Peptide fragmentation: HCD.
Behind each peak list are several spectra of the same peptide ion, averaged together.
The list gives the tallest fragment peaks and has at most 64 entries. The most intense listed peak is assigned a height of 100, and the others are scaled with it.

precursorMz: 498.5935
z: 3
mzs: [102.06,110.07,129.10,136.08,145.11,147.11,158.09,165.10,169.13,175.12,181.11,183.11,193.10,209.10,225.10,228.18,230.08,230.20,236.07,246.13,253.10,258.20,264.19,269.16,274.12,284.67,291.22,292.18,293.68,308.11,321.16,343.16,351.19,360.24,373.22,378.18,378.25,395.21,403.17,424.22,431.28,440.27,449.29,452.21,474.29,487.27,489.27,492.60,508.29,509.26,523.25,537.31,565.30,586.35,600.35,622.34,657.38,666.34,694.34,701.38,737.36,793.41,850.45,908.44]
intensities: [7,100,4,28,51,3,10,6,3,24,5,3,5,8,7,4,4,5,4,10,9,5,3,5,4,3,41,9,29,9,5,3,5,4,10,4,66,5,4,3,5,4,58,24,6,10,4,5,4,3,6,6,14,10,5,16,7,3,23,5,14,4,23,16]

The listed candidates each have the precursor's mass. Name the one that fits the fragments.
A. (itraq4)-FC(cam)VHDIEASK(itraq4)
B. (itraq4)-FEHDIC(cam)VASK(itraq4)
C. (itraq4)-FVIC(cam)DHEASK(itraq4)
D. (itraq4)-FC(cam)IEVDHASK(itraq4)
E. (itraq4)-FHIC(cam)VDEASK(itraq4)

Option: D; peptide: (itraq4)-FC(cam)IEVDHASK(itraq4). Match counts for b and y ions: 6 for A, 5 for B, 5 for C, 14 for D and 5 for E.

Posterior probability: 99%
Assigned peaks:
102.06,Imm-E
110.07,Imm-H
145.11,whole tag
181.11,HA-28 internal
209.10,HA internal
225.10,DH-28 internal
246.13,C(cam)I-28 internal
253.10,DH internal
264.19,a1
274.12,C(cam)I internal
284.67,y4-18^2+
291.22,y1
292.18,b1
293.68,y4^2+
351.19,y5^2+
360.24,y2-18
378.25,y2
403.17,C(cam)IE internal
424.22,a2
431.28,y3-18
449.29,y3
452.21,b2
492.60,precursor-18^3+
523.25,b7^2+
565.30,b3
586.35,y4
666.34,a4
694.34,b4
701.38,y5
793.41,b5
908.44,b6